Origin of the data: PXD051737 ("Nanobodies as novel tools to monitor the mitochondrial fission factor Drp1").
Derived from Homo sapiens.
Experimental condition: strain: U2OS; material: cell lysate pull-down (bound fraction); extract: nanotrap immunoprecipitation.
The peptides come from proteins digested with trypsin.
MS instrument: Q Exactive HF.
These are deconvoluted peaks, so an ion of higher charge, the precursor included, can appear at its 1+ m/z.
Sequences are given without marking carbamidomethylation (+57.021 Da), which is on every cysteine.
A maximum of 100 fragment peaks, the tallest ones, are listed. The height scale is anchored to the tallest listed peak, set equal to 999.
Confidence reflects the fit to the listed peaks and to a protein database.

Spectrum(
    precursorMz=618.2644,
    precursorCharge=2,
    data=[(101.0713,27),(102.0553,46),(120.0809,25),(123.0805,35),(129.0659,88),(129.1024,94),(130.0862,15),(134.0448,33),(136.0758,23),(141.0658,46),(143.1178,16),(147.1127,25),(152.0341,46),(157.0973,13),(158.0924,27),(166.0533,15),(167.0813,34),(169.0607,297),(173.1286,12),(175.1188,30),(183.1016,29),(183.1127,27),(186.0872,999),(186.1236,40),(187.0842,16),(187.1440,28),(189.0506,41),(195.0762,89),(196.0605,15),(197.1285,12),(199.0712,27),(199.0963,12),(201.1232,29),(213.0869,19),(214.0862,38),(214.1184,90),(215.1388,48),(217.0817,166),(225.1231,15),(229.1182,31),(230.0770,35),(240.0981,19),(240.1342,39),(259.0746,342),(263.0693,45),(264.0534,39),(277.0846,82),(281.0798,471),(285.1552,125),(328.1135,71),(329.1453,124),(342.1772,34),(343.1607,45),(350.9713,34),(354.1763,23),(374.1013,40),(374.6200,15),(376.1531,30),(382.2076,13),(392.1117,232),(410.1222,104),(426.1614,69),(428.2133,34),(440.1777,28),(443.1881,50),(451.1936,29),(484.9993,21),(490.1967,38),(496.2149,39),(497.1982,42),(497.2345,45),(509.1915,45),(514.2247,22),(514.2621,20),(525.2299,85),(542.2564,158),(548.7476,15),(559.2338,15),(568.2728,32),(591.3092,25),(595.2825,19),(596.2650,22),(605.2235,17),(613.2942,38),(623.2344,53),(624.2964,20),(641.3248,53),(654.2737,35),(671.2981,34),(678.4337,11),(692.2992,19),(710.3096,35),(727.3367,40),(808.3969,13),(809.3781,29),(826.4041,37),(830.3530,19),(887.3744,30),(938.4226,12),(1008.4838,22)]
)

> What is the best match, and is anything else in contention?
1. GQVGGDVNVEM[+15.9949]D - confident

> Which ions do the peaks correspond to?
b2 = 186.0872, y2 = 281.0798, EM[+15.9949]-H2O internal = 259.0746, b2-NH3 = 169.0607, y3-H2O = 392.1117, y2-CH4SO = 217.0817, b3 = 285.1552, DVN internal = 329.1453, y3 = 410.1222, VG-CO internal = 129.1024, VN internal = 214.1184, EM[+15.9949] internal = 277.0846, y5 = 623.2344, imm(E) = 102.0553, NVE internal = 343.1607, y4 = 509.1915, y2-H2O = 263.0693, b6-NH3 = 497.1982, VN-CO internal = 186.1236, b8 = 727.3367, b6-H2O = 496.2149, NVEM[+15.9949] internal = 490.1967, b7 = 613.2942, b9 = 826.4041, GGD internal = 230.0770, b8-NH3 = 710.3096, DVNV internal = 428.2133, b4 = 342.1772, y1 = 134.0448, VE internal = 229.1182, VEM[+15.9949] internal = 376.1531, y9-CH4SO = 887.3744, VE-CO internal = 201.1232, b9-NH3 = 809.3781, imm(Q) = 101.0713, a2 = 158.0924, b6 = 514.2247, b7-NH3 = 596.2650, y8-CH4SO = 830.3530, b7-H2O = 595.2825, y5-H2O = 605.2235, y5-CH4SO = 559.2338, VG internal = 157.0973, b9-H2O = 808.3969, b10-NH3 = 938.4226

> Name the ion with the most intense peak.
It is b2 at m/z 186.0872: the first 2 residues (GQ), charge 1+.

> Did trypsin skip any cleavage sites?
No missed sites.

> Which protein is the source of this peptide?
Keratin, type I cytoskeletal 14 (KRT14, P02533), residues 262 to 273.

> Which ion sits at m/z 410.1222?
The ion observed at m/z 410.1222 is y3. It represents the last 3 residues (EMD), charge 1+.